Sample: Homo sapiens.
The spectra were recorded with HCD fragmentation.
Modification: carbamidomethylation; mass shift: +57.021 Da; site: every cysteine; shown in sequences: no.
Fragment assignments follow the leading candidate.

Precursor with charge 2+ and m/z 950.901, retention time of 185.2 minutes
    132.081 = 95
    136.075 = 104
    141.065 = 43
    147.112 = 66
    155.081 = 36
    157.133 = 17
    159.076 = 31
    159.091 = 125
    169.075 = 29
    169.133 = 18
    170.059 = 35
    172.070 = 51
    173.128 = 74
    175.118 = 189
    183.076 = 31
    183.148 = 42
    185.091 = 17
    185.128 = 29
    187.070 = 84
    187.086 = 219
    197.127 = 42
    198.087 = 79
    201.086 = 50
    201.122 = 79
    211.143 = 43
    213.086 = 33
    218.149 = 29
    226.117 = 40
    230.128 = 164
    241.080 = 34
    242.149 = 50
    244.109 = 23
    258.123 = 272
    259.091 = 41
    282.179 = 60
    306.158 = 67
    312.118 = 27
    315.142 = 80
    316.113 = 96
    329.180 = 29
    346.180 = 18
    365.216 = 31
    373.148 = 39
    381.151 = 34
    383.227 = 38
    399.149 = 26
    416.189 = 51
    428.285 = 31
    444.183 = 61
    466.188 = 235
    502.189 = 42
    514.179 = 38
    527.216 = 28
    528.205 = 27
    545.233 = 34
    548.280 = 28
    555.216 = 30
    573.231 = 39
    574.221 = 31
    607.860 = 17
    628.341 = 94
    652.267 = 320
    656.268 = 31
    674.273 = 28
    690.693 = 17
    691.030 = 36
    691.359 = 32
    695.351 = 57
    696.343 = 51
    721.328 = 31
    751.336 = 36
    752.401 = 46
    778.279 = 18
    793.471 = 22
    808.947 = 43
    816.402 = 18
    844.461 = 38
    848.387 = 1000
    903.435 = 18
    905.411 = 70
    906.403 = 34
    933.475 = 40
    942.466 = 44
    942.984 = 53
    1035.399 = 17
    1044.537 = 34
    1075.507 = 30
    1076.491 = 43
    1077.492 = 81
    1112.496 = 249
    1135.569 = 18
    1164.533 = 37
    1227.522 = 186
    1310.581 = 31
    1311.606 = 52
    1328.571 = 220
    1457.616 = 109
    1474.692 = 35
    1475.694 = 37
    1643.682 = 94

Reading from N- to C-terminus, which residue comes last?
Arginine, written R.

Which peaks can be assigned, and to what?
y1	175.118
y2	306.158
y3	466.188
y4	652.267
y5	751.336
y6	848.387
y8	1112.496
y9	1227.522
y10	1328.571
y11	1457.616
y13	1643.682
b2	258.123
b3	315.142
b4	444.183
b5	573.231
b6	674.273
b5-H2O	555.216
b6-H2O	656.268
b9-H2O	1035.399
a2	230.128
a4	416.189
a5	545.233
internal GE-CO	159.076
internal PV-CO	169.133
internal GE	187.070
internal PV	197.127
internal EE-H2O	241.080
internal WG	244.109
internal EE	259.091
internal GEE	316.113
internal WGE	373.148
internal WGEE	502.189
immonium Y	136.075
immonium W	159.091

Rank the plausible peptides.
1. AWGEETDYTPVWCMR 99%

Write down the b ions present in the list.
b2, b3, b4, b5 and b6.

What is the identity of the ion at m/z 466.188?
m/z: 466.188 | Ion: y3 | Description: the last 3 residues (CMR), charge 1+

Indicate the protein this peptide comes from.
Uroporphyrinogen decarboxylase (UROD, P06132), residues 23 to 37.